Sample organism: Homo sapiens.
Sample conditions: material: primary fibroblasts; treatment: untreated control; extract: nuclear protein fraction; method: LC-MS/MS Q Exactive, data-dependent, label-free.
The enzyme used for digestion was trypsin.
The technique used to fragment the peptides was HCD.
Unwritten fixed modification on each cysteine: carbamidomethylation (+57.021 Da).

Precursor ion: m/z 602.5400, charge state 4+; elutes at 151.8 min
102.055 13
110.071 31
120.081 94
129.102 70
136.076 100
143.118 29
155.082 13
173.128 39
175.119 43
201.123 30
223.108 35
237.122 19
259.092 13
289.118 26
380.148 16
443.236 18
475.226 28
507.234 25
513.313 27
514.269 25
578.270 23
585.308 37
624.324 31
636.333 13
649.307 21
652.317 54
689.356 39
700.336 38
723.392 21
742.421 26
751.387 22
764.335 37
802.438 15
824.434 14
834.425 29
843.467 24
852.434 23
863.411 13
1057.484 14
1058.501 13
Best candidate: SRGFGFVTYATVEEVDAAM[Oxidation]NAR
Chance of being right: 0.90
Other contenders: -
Modifications: oxidation on M19 | Explained intensity: 62% | Cleavages seen: 8 of 21 | Neutral mass: 2406.131 Da | Order taken from the database: S1-F6, Y9-V15, M19-A21
Identified fragments:
E immonium	102.055
F immonium	120.081
Y immonium	136.076
int(VT-CO)	173.128
y1	175.119
int(VT)	201.123
int(EE)	259.092
y4-CH4SO	443.236
y4	507.234
y5-CH4SO	514.269
y5	578.270
y6-CH4SO	585.308
a6	624.324
y6	649.307
b6	652.317
y7-CH4SO	700.336
a7	723.392
b7	751.387
y7	764.335
b8-H2O	834.425
b8	852.434
y10-CH4SO	1057.484